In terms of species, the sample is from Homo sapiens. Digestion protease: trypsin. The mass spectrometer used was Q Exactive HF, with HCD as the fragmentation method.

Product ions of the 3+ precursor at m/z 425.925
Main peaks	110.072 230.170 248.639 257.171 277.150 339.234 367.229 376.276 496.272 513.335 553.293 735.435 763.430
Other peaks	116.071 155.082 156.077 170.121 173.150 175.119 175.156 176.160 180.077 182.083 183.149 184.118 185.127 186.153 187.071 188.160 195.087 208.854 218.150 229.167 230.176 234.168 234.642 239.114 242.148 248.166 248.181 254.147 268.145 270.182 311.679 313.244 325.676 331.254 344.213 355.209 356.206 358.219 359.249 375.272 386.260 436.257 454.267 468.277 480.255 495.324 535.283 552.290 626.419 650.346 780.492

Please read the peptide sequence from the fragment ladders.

The precursor ion at m/z 425.925 carries charge 3+, so its neutral mass is 1274.753 Da.

y ladder, read from the C-terminal end, beginning with water plus a proton (19.018):
y1 376.276: +357.258 = K(+229.16)
y2 513.335: +137.059 = H
y3 626.419: +113.084 = L/I
y5 780.492: +154.073 = a gap that fits G + P (order open)
From the last y ion to the intact peptide (MH+): 495.27 = a gap that fits E + H, after taking off the terminal +229.16 (order open)

b series, N-terminal end first, starting from the mass of a proton (1.007):
b1 367.229: +366.222 = H with the terminal +229.16
b2 496.272: +129.043 = E
b3 553.293: +57.021 = G
b4 650.346: +97.053 = P
b5 763.430: +113.084 = L/I
Mass difference, last b ion to MH+ minus H2O: 494.32 = a gap that fits H + K(+229.16) (order open)

The sequence assigned to this spectrum is [TMT6plex]-HEGPLHK[TMT6plex], and its computed mass is 1274.750 Da. Telling L from I takes more than these masses.

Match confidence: high, 99%
What each peak is:
| m/z | ion |
|---|---|
| 110.072 | imm H |
| 230.170 | tag ion |
| 376.276 | y1 |
| 553.293 | b3 |
| 513.335 | y2 |
| 367.229 | b1 |
| 277.150 | b3++ |
| 257.171 | y2++ |
| 496.272 | b2 |
| 735.435 | a5 |
| 339.234 | a1 |
| 248.639 | b2++ |
| 763.430 | b5 |
| 325.676 | b4++ |
| 626.419 | y3 |
| 468.277 | a2 |
| 650.346 | b4 |
| 184.118 | b1++ |
| 155.082 | internal-GP |
| 495.324 | y2-H2O |
| 535.283 | b3-H2O |
| 268.145 | b3-H2O++ |
| 187.071 | internal-EG |
| 359.249 | y1-NH3 |
| 780.492 | y5 |